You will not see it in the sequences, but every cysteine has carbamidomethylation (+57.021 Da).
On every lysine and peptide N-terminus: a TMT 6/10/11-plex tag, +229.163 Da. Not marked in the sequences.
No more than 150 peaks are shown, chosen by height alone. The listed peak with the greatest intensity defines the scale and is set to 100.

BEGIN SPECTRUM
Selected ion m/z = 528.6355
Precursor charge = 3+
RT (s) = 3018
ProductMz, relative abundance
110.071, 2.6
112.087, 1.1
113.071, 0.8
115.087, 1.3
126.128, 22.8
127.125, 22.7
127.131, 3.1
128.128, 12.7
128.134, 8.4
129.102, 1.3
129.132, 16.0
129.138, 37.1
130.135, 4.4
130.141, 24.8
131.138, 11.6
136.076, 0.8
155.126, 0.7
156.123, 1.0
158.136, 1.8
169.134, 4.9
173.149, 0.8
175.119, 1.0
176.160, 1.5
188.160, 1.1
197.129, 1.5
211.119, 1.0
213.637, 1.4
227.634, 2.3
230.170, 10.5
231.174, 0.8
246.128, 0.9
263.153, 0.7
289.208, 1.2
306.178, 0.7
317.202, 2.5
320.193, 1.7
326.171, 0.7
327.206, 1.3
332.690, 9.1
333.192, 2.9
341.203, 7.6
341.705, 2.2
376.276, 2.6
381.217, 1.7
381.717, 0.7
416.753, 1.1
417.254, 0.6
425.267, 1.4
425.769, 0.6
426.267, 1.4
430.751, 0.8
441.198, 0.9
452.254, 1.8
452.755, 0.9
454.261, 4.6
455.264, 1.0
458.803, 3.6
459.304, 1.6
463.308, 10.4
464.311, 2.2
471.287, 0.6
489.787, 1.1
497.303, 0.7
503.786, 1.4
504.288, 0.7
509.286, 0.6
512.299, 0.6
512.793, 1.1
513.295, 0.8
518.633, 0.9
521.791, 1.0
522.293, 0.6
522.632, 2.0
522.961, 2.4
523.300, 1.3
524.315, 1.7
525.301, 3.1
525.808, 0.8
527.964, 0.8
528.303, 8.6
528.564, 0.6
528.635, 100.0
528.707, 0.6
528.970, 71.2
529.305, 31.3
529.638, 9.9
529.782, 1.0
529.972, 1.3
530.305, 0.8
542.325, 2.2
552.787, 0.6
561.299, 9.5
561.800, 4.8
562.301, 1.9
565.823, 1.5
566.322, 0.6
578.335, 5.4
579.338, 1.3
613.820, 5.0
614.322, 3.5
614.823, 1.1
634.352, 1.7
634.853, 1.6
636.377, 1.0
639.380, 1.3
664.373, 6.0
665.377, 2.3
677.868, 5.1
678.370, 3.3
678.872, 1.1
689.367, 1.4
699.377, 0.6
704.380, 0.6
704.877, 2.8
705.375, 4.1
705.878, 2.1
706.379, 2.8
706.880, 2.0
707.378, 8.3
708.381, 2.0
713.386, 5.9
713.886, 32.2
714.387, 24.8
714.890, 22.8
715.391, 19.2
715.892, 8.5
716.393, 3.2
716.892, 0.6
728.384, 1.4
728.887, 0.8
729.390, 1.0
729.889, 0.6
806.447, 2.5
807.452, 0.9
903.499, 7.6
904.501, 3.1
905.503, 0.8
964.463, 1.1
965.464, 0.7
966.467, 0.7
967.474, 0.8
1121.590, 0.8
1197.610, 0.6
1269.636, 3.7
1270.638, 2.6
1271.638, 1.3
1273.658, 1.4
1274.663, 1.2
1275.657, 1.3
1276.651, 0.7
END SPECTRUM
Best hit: SHARPVEDSK
Estimated confidence: high, 99%
Chemical formula: C62[13C]8H116N18[15N]2O21
Share of listed intensity explained: 70%
Bonds covered: 9 of 9
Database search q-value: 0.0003
Assigned peaks: 110.071 immonium H | 112.087 immonium R-NH3 | 126.128 reporter ion | 127.125 reporter ion | 127.131 reporter ion | 128.128 reporter ion | 128.134 reporter ion | 129.132 reporter ion | 129.138 reporter ion | 130.135 reporter ion | 130.141 reporter ion | 131.138 reporter ion | 169.134 int. PV-CO | 197.129 int. PV | 227.634 b2++ | 230.170 intact tag | 231.174 intact tag isotope | 263.153 b3++ | 289.208 a1 | 317.202 b1 | 326.171 int. PVE | 332.690 b4-NH3++ | 333.192 b4-NH3++ isotope | 341.203 b4++ | 341.705 b4++ isotope | 376.276 y1 | 381.217 b5-NH3++ | 381.717 b5-NH3++ isotope | 430.751 b6-NH3++ | 441.198 int. PVED | 452.254 y6++ | 452.755 y6++ isotope | 454.261 b2 | 455.264 b2 isotope | 463.308 y2 | 464.311 y2 isotope | 497.303 a3 | 503.786 b7++ | 504.288 b7++ isotope | 521.791 y7-NH3++ | 522.293 y7-NH3++ isotope | 522.632 precursor-H2O+++ | 522.961 precursor-NH3+++ | 523.300 precursor-NH3+++ isotope | 525.301 b3 | 528.635 precursor+++ | 528.970 precursor+++ isotope | 529.305 precursor+++ 2nd isotope | 529.638 precursor+++ 3rd isotope | 552.787 b8-NH3++ | 561.299 b8++ | 561.800 b8++ isotope | 562.301 b8++ 2nd isotope | 565.823 y8++ | 566.322 y8++ isotope | 578.335 y3 | 579.338 y3 isotope | 634.352 y9++ | 634.853 y9++ isotope | 664.373 b4-NH3 | 665.377 b4-NH3 isotope | 689.367 y4-H2O | 707.378 y4 | 708.381 y4 isotope | 806.447 y5 | 807.452 y5 isotope | 903.499 y6 | 904.501 y6 isotope | 905.503 y6 2nd isotope | 1121.590 b8

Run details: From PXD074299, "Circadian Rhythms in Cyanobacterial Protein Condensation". The sample comes from Synechococcus elongatus PCC 7942 = FACHB-805. Conditions of this sample: strain: PCC 7942; time: dawn; extract: insoluble pellet fraction. Proteolysis was carried out with trypsin. The instrument was Orbitrap Fusion Lumos, and the fragmentation method was HCD.